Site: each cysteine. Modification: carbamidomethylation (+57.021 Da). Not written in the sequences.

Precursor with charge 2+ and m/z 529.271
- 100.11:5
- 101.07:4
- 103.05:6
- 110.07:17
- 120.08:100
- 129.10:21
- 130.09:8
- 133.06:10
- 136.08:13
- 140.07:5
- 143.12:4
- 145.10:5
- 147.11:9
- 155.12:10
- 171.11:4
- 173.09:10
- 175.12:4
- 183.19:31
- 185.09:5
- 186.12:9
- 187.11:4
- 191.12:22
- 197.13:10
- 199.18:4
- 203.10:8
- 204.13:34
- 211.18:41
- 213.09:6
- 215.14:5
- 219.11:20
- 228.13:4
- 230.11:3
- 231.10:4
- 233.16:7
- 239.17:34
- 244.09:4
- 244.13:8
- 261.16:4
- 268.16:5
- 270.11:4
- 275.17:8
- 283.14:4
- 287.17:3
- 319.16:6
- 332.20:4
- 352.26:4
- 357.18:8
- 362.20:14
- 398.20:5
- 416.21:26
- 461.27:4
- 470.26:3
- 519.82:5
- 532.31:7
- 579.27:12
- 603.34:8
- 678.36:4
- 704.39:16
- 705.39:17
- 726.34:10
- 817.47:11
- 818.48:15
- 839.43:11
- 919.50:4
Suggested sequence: FALFYPDGK (very strong, 99%)
Formula: C53H72N10O13
Theoretical neutral mass: 1056.5280 Da
Bond coverage: 7 of 8
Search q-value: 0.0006
Neutral mass: 1056.527 Da
Order taken from the database: F1-A2
Marked peaks:
- 120.08: Imm-F
- 129.10: y1-H2O
- 130.09: y1-NH3
- 136.08: Imm-Y
- 147.11: y1
- 186.12: y2-H2O
- 187.11: y2-NH3
- 191.12: a2
- 204.13: y2
- 219.11: b2
- 270.11: int. PDG
- 319.16: y3
- 332.20: b3
- 398.20: y4-H2O
- 416.21: y4
- 579.27: y5
- 726.34: y6
- 839.43: y7

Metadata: Taxonomy: Brugia malayi. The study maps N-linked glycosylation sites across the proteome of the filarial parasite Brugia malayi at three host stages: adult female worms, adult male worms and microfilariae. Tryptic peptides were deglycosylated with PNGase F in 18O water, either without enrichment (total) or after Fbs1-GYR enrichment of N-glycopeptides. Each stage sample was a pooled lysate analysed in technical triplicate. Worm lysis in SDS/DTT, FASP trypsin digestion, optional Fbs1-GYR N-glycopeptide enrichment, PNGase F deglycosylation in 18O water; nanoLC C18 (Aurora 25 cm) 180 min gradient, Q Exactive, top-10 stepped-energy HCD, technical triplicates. Recorded for this sample: material: microfilariae; time: microfilariae; treatment: PNGase F deglycosylation in 18O water; extract: total tryptic peptides (no enrichment). Digestion protease: trypsin. Recorded with HCD fragmentation (instrument: Q Exactive).